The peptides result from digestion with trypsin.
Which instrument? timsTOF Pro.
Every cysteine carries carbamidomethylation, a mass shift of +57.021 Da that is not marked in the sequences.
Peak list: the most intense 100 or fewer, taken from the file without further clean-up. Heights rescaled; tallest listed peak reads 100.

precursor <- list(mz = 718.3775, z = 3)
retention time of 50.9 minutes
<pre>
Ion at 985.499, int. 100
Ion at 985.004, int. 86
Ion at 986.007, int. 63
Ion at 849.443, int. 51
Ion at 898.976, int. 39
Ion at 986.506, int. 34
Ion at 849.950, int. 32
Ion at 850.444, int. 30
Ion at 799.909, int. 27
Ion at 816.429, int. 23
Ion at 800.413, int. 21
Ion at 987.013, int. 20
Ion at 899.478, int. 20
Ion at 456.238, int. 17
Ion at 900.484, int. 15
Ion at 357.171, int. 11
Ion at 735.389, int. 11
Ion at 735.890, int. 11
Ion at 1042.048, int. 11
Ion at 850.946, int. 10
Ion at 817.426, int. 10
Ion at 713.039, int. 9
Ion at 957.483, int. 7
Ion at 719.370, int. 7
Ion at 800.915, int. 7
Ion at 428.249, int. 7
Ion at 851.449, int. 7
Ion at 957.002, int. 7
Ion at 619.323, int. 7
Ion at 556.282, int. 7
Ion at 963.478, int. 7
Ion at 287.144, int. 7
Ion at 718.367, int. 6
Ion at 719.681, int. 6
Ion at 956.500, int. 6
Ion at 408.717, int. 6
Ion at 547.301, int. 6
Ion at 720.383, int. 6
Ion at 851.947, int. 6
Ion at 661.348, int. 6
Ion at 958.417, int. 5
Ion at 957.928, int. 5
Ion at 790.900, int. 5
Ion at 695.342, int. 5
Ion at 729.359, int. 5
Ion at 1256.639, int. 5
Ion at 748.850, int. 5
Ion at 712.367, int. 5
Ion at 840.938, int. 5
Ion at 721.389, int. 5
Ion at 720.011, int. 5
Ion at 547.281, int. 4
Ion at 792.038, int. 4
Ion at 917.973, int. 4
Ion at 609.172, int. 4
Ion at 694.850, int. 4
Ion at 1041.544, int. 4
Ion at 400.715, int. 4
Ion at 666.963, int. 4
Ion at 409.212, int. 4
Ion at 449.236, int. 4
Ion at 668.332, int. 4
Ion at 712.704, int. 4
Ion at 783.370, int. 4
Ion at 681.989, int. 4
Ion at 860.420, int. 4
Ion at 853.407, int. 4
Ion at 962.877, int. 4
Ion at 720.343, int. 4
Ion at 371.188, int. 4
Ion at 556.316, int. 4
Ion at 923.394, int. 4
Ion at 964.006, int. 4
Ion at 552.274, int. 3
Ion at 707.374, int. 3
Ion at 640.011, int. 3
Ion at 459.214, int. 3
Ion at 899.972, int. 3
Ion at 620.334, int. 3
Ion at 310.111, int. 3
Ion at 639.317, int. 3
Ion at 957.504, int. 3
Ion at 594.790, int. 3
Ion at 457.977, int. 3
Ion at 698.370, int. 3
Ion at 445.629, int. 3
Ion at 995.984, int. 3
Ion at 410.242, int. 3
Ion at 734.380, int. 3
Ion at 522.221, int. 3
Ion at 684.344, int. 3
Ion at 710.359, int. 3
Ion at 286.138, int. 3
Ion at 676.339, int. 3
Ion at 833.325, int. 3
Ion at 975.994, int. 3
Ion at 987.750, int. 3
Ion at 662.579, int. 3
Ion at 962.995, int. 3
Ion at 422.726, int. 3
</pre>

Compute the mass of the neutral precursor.
Evaluating 3 × (m/z − 1.00728) gives 2152.111 Da.

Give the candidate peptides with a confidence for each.
AIGDVVEGRPELTPTAIMAGR
Estimated confidence: 0.99

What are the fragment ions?
y5 547.301
y8 816.429
y8(2+) 408.717
y12 1256.639
y14(2+) 735.389
y15(2+) 799.909
y16(2+) 849.443
y17(2+) 898.976
y18(2+) 956.500
y19(2+) 985.004
y20(2+) 1041.544
b4 357.171
b5 456.238
b7 684.344
b9(2+) 449.236
y13-NH3(2+) 698.370
y15-H2O(2+) 790.900
y16-NH3(2+) 840.938
y19-H2O(2+) 975.994
precursor-H2O(3+) 712.367
int. IGD 286.138
int. GDVV 371.188
precursor-H2O(3+) M+1 712.704
precursor-H2O(3+) M+2 713.039
y14(2+) M+1 735.890
y15(2+) M+1 800.413
y15(2+) M+2 800.915
y8 M+1 817.426
y16(2+) M+1 849.950
y16(2+) M+2 850.444
y16(2+) M+3 850.946
y17(2+) M+1 899.478
y17(2+) M+2 899.972
y18(2+) M+1 957.002
y18(2+) M+2 957.504
y19(2+) M+1 985.499
y19(2+) M+2 986.007
y19(2+) M+3 986.506

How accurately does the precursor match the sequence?
The theoretical value, m/z 718.3843, yields a relative error of -9.5 ppm.

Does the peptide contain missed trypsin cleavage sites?
No, none.

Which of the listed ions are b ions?
b4, b5, b7 and b9.

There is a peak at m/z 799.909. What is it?
Ion: y15(2+). m/z: 799.909. Corresponds to the last 15 residues (EGRPELTPTAIMAGR), charge 2+.